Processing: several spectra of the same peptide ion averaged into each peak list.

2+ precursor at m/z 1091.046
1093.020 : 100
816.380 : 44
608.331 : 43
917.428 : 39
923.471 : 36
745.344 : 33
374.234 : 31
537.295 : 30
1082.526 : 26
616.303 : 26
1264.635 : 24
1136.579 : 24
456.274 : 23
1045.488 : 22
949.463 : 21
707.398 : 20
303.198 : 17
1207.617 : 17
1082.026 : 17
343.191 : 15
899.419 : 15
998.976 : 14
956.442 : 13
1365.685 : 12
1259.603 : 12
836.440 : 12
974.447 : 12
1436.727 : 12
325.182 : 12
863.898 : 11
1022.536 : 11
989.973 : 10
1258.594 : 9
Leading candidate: AISALC[+57.0215]EATGANVSEVAYAVGK (confidence 99%)
Monoisotopic mass: 2180.0783 Da; Matched intensity: 83%; Order not fixed by the main ion series: A1-I2, S3-A4, V20-K22
Matched peaks:
m/z 303.198: y3
m/z 325.182: b4-H2O
m/z 343.191: b4
m/z 374.234: y4
m/z 456.274: b5
m/z 537.295: y5
m/z 608.331: y6
m/z 616.303: b6
m/z 707.398: y7
m/z 745.344: b7
m/z 816.380: b8
m/z 836.440: y8
m/z 899.419: b9-H2O
m/z 917.428: b9
m/z 923.471: y9
m/z 956.442: b10-H2O
m/z 974.447: b10
m/z 989.973: y20-H2O(2+)
m/z 998.976: y20(2+)
m/z 1022.536: y10
m/z 1045.488: b11
m/z 1082.026: prec-H2O(2+)
m/z 1082.526: prec-NH3(2+)
m/z 1136.579: y11
m/z 1207.617: y12
m/z 1258.594: b13
m/z 1259.603: b13 M+1
m/z 1264.635: y13
m/z 1365.685: y14
m/z 1436.727: y15

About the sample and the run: In terms of species, the sample is from Zea mays. How were the ions fragmented? By CID.